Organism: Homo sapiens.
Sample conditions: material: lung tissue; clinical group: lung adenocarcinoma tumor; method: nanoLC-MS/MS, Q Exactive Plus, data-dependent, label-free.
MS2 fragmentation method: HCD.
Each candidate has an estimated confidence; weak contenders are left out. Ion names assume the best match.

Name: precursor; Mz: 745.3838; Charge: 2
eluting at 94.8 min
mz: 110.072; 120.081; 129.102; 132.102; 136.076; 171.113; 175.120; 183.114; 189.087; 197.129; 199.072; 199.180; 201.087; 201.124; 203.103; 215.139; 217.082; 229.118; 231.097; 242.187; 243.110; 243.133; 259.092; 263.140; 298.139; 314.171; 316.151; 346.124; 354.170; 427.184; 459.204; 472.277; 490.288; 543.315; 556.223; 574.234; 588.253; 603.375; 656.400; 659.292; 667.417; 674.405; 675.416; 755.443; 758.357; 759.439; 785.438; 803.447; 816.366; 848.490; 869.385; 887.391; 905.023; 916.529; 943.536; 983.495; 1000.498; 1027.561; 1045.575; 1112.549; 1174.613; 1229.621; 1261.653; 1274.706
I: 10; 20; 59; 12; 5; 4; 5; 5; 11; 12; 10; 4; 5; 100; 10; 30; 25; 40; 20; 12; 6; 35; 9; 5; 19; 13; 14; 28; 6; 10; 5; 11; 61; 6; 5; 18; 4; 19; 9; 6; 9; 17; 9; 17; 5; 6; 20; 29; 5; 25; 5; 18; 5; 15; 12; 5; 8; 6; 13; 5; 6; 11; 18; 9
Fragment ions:
  132.102 y(1) +L
  490.288 y(4) +KTE
  603.375 y(5) +L
  674.405 y(6) +A
  803.447 y(7) +E
  916.529 y(8) +L
  1045.575 y(9) +E
  1174.613 y(10) +E
  1261.653 y(11) +S
  229.118 b(2) +DL
  316.151 b(3) +S
  574.234 b(5) +EE
  816.366 b(7) +LE
  887.391 b(8) +A
  1000.498 b(9) +L
  1229.621 b(11) +KT
  243.133 y(2)-H2O
  472.277 y(4)-H2O
  656.400 y(6)-H2O
  785.438 y(7)-H2O
  1027.561 y(9)-H2O
  298.139 b(3)-H2O
  427.184 b(4)-H2O
  556.223 b(5)-H2O
  869.385 b(8)-H2O
  201.124 a(2)
  189.087 internal SE-CO
  199.072 internal SE-H2O
  201.087 internal EA
  203.103 internal TE-CO
  217.082 internal SE
  231.097 internal TE
  242.187 internal LK
  259.092 internal EE
  314.171 internal LEA
  346.124 internal SEE
  459.204 internal LSEE
Assignment: DLSEELEALKTEL (confidence 99%)
PTMs: none
Elemental formula: C64H108N14O26
Calculated monoisotopic mass: 1488.7559 Da
Explained intensity: 70%
Bonds covered: 10 of 12
Taxon: Homo sapiens
Stretches of unproven order: D1-L2, K10-T11